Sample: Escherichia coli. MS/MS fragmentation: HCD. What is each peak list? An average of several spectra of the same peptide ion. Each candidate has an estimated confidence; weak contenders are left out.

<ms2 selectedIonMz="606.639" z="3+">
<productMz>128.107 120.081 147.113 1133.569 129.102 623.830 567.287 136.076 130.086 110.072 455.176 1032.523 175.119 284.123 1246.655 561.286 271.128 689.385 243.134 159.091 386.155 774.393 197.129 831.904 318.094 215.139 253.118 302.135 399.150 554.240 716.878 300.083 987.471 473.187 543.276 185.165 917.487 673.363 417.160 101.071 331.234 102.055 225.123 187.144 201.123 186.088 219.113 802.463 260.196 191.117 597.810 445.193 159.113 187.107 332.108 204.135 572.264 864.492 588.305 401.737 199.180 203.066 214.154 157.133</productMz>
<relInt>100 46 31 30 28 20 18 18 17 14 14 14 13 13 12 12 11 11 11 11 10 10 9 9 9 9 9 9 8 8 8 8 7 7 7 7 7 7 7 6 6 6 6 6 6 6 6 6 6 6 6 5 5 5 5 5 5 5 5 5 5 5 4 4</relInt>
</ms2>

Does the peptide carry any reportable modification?
Yes, it carries acetylation on the N-terminus.

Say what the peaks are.
y1 +K (147.113); y2 +I (260.196); y3 +A (331.234); y5 +DD (561.286); y6 +K (689.385); y7 +I (802.463); y7++ (401.737); y8 +D (917.487); y9 +D (1032.523); y10 +T (1133.569); y10++ (567.287); y11 +I (1246.655); y11++ (623.830); y12++ +V (673.363); y13++ +S (716.878); y14++ +D (774.393); y15++ +D (831.904); b2 +(ac)-LD (271.128); b3 +D (386.155); b4 +S (473.187); y1-H2O (129.102); y1-NH3 (130.086); y5-H2O (543.276); b2-H2O (253.118); b4-H2O (455.176); b5-H2O (554.240); a1 (128.107); a2 (243.134); a4 (445.193); internal SV-CO (159.113); internal SV (187.107); internal IT-CO (187.144); internal IT-H2O (197.129); internal DS (203.066); internal IT (215.139); internal DSV-H2O (284.123); internal DDS-H2O (300.083); internal DSV (302.135); internal DDS (318.094); internal TDD (332.108); internal DDSV (417.160)

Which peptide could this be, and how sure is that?
(ac)-LDDSVITDDIKDDAIK 0.99

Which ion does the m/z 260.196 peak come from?
At m/z 260.196: y2, corresponding to the last 2 residues (IK), charge 1+.

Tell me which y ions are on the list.
y1, y2, y3, y5, y6, y7, y8, y9, y10, y11, y12, y13, y14 and y15.